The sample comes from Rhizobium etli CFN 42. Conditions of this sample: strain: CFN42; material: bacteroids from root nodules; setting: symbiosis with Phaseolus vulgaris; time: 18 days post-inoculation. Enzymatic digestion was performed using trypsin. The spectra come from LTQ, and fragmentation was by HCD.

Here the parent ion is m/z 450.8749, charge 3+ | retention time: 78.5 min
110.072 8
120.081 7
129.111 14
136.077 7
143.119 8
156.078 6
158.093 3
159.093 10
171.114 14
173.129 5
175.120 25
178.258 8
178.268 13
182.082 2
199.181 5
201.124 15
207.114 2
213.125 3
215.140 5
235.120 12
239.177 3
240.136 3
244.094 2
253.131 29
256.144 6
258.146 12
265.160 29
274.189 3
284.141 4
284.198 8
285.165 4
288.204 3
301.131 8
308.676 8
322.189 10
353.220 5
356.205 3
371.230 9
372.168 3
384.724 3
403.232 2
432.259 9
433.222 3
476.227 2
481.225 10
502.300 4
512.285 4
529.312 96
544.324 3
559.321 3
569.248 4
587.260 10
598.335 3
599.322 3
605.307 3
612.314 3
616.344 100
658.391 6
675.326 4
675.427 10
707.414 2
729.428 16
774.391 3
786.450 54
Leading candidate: YHASQPWPMPH
How sure: high, 85%
Modifications: none; Elemental formula: C63H83N17O15S; Calculated monoisotopic mass: 1349.5975 Da; Cleavages seen: 6 of 10; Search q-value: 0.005; Taxon: Rhizobium etli; Neutral mass: 1349.603 Da; Stretches of unproven order: Y1-H2, S4-Q5, P6-W7, P8-M9
Peak identities: {"110.072": "immonium H", "136.077": "immonium Y", "156.078": "y1+", "159.093": "immonium W", "235.120": "y2-H2O+", "253.131": "y2+", "301.131": "b2+", "372.168": "b3+", "481.225": "y4+", "569.248": "b5-H2O+", "587.260": "b5+"}